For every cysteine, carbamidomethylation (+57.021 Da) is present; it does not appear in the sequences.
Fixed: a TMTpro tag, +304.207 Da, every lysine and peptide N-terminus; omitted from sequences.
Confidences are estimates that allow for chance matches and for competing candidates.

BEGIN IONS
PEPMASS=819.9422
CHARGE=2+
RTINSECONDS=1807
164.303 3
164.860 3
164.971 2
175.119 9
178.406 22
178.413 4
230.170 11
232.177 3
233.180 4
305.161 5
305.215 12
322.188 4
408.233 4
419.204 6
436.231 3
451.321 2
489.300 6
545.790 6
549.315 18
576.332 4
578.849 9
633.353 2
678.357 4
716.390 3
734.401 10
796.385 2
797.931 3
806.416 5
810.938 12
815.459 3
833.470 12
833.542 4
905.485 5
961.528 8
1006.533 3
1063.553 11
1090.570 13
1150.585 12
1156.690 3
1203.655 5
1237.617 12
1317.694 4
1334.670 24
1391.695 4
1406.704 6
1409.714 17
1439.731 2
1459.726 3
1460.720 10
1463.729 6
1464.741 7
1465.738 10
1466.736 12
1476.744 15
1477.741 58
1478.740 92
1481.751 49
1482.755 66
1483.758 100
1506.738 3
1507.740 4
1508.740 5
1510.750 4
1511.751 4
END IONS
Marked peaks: 175.119 is y1 +R | 322.188 is y2 +F | 436.231 is y3 +N | 549.315 is y4 +L | 678.357 is y5 +E | 806.416 is y6 +Q | 905.485 is y7 +V | 1006.533 is y8 +T | 1063.553 is y9 +G | 1150.585 is y10 +S | 1237.617 is y11 +S | 489.300 is b2 +PS | 576.332 is b3 +S | 633.353 is b4 +G | 734.401 is b5 +T | 833.470 is b6 +V | 961.528 is b7 +Q | 1090.570 is b8 +E | 1203.655 is b9 +L | 1317.694 is b10 +N | 305.161 is y2-17 | 419.204 is y3-17 | 716.390 is b5-18 | 815.459 is b6-18 | 810.938 is precursor-18^2+ | 305.215 is intact tag
Rank 1: PSSGTVQELNFR (confident, 99%)
Elemental formula: C65[13C]7H116N18[15N]2O23; Precursor mass error: +0.0 ppm; Share of listed intensity explained: 24%; Bonds covered: 11 of 11; Order taken from the database: none

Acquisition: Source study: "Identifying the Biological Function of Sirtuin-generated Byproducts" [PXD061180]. Species of origin: Homo sapiens. Conditions of this sample: strain: HCT116; material: cell lysate; extract: soluble fraction after 48-58 °C heat gradient; multiplexed treatments: water control, O-acetyl-ADP-ribose, ADP-ribose, nicotinamide, NAD, AMP (1 mM each). The proteins underwent trypsin digestion. Which instrument and fragmentation? Orbitrap Fusion Lumos and HCD.